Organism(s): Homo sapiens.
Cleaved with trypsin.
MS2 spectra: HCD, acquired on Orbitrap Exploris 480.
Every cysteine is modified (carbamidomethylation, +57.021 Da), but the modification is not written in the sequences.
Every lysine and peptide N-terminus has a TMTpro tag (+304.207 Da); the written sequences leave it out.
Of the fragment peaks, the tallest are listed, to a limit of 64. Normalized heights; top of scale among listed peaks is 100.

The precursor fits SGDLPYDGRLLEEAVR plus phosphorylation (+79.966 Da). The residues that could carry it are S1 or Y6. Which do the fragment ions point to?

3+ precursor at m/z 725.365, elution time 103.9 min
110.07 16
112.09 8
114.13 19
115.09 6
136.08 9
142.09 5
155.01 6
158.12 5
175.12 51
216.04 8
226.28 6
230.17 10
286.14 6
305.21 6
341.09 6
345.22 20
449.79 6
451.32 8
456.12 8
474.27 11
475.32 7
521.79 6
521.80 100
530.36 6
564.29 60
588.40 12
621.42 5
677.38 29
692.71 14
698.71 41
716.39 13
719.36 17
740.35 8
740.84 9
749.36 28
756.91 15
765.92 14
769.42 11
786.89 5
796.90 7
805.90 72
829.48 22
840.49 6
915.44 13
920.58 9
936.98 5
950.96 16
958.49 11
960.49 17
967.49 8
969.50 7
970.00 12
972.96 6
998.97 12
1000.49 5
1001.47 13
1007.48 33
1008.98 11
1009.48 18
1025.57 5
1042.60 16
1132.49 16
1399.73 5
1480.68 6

Y6 carries the modification: SGDLPY[Phospho]DGRLLEEAVR. Compatible with b(3) at 564.29, b(4) at 677.38 and y(13)++ at 805.90: Y6. Not compatible: S1.

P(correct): 99%
Annotation:
| m/z | ion |
|---|---|
| 112.09 | imm(R-NH3) |
| 136.08 | imm(Y) |
| 175.12 | y(1) |
| 216.04 | imm(Y(ph)) |
| 286.14 | internal GDL |
| 305.21 | tag ion |
| 341.09 | internal PY[Phospho] |
| 345.22 | y(3) |
| 456.12 | internal PY[Phospho]D |
| 474.27 | y(4) |
| 521.80 | y(9)++ |
| 564.29 | b(3) |
| 677.38 | b(4) |
| 692.71 | parent-H3PO4+++ |
| 716.39 | y(6) |
| 719.36 | parent-H2O+++ |
| 740.35 | y(12)-H2O++ |
| 740.84 | y(12)-NH3++ |
| 749.36 | y(12)++ |
| 796.90 | y(13)-H2O++ |
| 805.90 | y(13)++ |
| 829.48 | y(7) |
| 915.44 | b(13)++ |
| 950.96 | b(14)++ |
| 1000.49 | b(15)++ |
| 1025.57 | y(9)-NH3 |
| 1042.60 | y(9) |
| 1132.49 | b(7) |
| 1480.68 | y(12)-NH3 |